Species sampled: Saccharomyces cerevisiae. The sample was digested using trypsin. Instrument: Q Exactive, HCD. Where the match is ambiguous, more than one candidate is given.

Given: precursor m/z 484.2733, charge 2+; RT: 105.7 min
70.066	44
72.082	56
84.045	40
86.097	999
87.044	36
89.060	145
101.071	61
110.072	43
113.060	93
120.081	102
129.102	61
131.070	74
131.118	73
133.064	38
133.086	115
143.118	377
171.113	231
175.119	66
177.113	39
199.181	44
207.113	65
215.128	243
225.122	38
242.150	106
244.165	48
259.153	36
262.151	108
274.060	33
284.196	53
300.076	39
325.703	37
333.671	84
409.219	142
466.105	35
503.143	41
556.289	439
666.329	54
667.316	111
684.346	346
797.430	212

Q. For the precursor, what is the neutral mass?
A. The value is 966.532 Da, the product of (m/z − 1.00728) and 2.

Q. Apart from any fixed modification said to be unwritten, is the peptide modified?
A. No modification to report.

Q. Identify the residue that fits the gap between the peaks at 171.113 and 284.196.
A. The gap is 113.083, which matches leucine or isoleucine (L/I), residue mass 113.084.

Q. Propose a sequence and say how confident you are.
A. GLLQFFSR, very high

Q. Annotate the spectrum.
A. {"175.119": "y1", "262.151": "y2", "409.219": "y3", "556.289": "y4", "684.346": "y5", "797.430": "y6", "171.113": "b2", "284.196": "b3", "666.329": "y5-H2O", "667.316": "y5-NH3", "333.671": "y5-H2O²⁺", "143.118": "a2", "242.150": "int LQ", "84.045": "Q-NH3 immonium", "86.097": "L/I immonium", "101.071": "Q immonium", "120.081": "F immonium"}

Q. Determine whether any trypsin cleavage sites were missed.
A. No missed sites.

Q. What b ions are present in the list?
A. b2 and b3.

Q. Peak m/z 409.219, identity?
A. m/z: 409.219 | Ion: y3 | Description: the last 3 residues (FSR), charge 1+

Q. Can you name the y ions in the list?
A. y1, y2, y3, y4, y5 and y6.